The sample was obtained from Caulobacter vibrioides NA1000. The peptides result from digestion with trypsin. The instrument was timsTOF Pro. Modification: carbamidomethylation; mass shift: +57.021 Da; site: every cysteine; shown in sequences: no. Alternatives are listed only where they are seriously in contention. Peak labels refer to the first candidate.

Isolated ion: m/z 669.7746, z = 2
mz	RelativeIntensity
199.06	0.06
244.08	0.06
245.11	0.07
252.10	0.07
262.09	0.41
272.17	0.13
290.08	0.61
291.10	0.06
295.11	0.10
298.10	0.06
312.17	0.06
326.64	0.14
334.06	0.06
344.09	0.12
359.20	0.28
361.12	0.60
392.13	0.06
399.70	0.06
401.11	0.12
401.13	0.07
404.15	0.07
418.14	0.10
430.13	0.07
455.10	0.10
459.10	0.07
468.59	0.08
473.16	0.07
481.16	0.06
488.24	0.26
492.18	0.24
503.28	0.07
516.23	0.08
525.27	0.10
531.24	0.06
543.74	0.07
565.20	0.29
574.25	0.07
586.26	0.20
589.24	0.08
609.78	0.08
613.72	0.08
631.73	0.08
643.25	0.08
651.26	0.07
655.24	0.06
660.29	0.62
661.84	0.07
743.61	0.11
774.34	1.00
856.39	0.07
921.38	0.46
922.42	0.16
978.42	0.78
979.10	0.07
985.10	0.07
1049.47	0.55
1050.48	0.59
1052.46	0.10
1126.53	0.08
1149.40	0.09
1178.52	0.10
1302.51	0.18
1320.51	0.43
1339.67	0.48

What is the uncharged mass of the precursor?
(m/z − 1.00728) × 2 = 1337.535 Da.

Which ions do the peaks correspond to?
{"a2": 262.09, "y2": 272.17, "b2": 290.08, "y3": 359.20, "b3": 361.12, "b4": 418.14, "y4": 488.24, "y10-H2O++": 516.23, "b5": 565.20, "y5-NH3": 586.26, "y6": 660.29, "y7": 774.34, "y9": 978.42, "y10": 1049.47, "y10 iso1": 1050.48, "y11": 1178.52}

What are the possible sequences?
#1 CEAGFNGDESPR 99%

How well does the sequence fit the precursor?
Compared with the calculated m/z (669.7726), the error amounts to +3.0 ppm.

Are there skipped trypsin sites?
Count: 0.